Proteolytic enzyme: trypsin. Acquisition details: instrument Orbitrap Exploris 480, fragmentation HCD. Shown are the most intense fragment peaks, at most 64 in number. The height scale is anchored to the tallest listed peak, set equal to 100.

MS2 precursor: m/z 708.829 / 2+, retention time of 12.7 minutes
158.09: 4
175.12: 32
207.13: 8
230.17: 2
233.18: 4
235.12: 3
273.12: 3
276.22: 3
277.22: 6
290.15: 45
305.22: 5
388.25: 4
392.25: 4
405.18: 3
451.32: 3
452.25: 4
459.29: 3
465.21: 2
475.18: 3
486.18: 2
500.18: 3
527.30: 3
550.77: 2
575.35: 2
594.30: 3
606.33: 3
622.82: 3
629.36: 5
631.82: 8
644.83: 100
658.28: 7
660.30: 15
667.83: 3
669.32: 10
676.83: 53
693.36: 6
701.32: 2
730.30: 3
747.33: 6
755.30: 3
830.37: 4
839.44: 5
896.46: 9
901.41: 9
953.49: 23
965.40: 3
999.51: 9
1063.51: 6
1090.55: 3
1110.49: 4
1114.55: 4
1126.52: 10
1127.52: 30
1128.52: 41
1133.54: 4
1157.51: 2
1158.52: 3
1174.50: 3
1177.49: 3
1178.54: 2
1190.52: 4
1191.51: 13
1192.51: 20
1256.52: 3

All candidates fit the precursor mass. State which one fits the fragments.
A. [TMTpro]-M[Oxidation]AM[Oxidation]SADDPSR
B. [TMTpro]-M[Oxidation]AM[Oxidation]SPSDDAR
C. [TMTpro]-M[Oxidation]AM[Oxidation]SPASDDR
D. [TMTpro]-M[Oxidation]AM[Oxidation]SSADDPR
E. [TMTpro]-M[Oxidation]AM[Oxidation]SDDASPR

(C)

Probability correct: 99%
Annotation:
p-CH4SO++	676.83
y2+	290.15
b8+ isotope	1128.52
y1+	175.12
b8+	1127.52
y6+	660.30
y9-CH4SO+	901.41
y7+	747.33
b4-CH4SO+	693.36
b8-CH4SO+	1063.51
whole tag	305.22
b1+	452.25
y1-NH3+	158.09
y8-CH4SO+	830.37
y3+	405.18
y7-NH3+	730.30
y9+	965.40
y4-NH3+	475.18
b2-CH4SO+	459.29
b3-CH4SO+	606.33
y2-NH3+	273.12
b9-CH4SO+	1178.54
int(PASDD)	486.18